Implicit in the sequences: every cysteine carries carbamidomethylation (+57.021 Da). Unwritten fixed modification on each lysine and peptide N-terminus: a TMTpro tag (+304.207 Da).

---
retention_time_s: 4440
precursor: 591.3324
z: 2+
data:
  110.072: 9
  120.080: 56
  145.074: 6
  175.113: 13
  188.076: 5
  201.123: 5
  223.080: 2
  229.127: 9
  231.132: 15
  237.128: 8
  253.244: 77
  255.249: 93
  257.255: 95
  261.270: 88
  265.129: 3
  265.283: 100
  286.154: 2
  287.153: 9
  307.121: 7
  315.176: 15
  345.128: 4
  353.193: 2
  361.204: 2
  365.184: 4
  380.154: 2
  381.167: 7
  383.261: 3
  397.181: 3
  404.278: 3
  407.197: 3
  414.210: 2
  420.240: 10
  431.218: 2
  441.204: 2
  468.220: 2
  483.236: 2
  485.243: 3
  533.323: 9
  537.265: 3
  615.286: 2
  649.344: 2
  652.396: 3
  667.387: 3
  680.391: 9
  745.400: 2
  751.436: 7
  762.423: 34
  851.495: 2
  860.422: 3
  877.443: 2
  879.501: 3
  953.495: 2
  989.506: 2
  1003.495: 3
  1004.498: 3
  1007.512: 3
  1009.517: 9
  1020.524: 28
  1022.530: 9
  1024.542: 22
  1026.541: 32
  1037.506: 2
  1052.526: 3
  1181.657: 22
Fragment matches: 649.344: y(5), 762.423: y(6), 420.240: b(1), 533.323: b(2), 680.391: b(3), 751.436: b(4), 414.210: y(3)-NH3, 485.243: y(4)-NH3, 745.400: y(6)-NH3, 652.396: a(3), 1181.657: prec, 120.080: F immonium
Putative IDs:
  DIFAQQR | 98%
Modifications: only the fixed ones | Molecular formula: C46[13C]7H85N13[15N]2O15 | Error: -1.9 ppm | Share of listed intensity explained: 18% | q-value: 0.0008 | Neutral mass: 1180.650 Da | Order taken from the database: Q5-R7

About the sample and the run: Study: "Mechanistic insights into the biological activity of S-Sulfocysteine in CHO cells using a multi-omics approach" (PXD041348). Sample: Cricetulus griseus. Sample conditions: run type: fraction series; strain: CHO-K1 GS; material: cells; extract: tryptic peptides, high pH reversed-phase fraction; fraction: fraction 3. The protease here was trypsin. Mass spectrometer used: timsTOF Pro.